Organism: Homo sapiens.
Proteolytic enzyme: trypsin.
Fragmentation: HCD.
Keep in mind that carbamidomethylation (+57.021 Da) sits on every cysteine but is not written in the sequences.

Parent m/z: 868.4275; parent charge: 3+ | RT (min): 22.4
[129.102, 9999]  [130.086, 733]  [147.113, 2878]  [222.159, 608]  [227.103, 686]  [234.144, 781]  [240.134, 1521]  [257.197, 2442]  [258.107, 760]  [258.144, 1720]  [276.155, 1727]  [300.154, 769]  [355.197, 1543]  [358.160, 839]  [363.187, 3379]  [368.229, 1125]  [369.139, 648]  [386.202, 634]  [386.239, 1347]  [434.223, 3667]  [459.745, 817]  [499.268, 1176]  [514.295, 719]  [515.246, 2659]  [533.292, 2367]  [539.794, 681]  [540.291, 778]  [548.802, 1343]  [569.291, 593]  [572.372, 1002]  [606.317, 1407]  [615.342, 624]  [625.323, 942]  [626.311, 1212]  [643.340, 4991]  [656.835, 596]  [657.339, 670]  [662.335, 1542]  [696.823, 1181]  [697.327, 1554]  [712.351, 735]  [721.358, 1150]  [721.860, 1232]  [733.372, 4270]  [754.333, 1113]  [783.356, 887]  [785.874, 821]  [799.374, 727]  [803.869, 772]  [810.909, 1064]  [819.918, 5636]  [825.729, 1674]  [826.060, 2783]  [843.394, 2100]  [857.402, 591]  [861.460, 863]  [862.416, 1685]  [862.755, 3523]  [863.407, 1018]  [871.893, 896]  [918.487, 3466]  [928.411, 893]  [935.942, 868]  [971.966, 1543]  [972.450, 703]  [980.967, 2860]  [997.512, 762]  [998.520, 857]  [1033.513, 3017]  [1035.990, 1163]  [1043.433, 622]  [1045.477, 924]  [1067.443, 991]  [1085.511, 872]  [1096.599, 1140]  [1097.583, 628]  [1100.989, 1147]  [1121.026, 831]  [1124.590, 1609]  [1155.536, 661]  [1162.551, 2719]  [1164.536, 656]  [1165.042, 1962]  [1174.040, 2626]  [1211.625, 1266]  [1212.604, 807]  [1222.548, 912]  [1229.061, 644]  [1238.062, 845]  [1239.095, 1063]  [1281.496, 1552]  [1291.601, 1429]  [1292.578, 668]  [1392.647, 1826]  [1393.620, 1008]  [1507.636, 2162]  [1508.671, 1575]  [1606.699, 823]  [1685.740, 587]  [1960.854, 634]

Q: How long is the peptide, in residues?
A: 23 residues.

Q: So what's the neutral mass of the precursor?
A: Neutral mass: 2602.261 Da; formula: (m/z − 1.00728) × 3.

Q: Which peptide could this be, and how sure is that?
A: KKEQEPEKVDTEEDGKAEVASEK
Certainty: 0.99

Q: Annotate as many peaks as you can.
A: 129.102 b2²⁺, 130.086 y1-NH3, 147.113 y1, 227.103 int. EP, 257.197 b2, 258.107 int. EQ, 258.144 y2-H2O, 276.155 y2, 300.154 int. AEV, 355.197 int. PEK, 363.187 y3, 368.229 b3-H2O, 386.202 int. KEQ, 386.239 b3, 434.223 y4, 459.745 y9²⁺, 499.268 b8²⁺, 514.295 b4, 515.246 int. KEQE, 533.292 y5, 539.794 b9-H2O²⁺, 540.291 b9-NH3²⁺, 548.802 b9²⁺, 569.291 int. PEKVD, 606.317 b10²⁺, 615.342 a5, 625.323 b5-H2O, 626.311 b5-NH3, 643.340 b5, 656.835 b11²⁺, 657.339 b11²⁺ isotope, 662.335 y6, 696.823 y13²⁺, 697.327 y13²⁺ isotope, 712.351 b12-H2O²⁺, 721.358 b12²⁺, 721.860 b12²⁺ isotope, 733.372 y7, 754.333 y14²⁺, 785.874 b13²⁺, 803.869 y15²⁺, 825.729 y22³⁺, 826.060 y22³⁺ isotope, 843.394 b14²⁺, 861.460 y8, 862.416 precursor-H2O³⁺, 862.755 precursor-NH3³⁺, 871.893 b15²⁺, 918.487 y9, 935.942 b16²⁺, 971.966 y18-H2O²⁺, 972.450 y18-NH3²⁺, 980.967 y18²⁺, 997.512 b8, 998.520 b8 isotope, 1033.513 y10, 1035.990 b18²⁺, 1045.477 y19²⁺, 1085.511 b19²⁺, 1096.599 b9, 1100.989 y20-NH3²⁺, 1121.026 b20²⁺, 1155.536 b21-H2O²⁺, 1162.551 y11, 1165.042 y21-H2O²⁺, 1174.040 y21²⁺, 1211.625 b10, 1291.601 y12, 1392.647 y13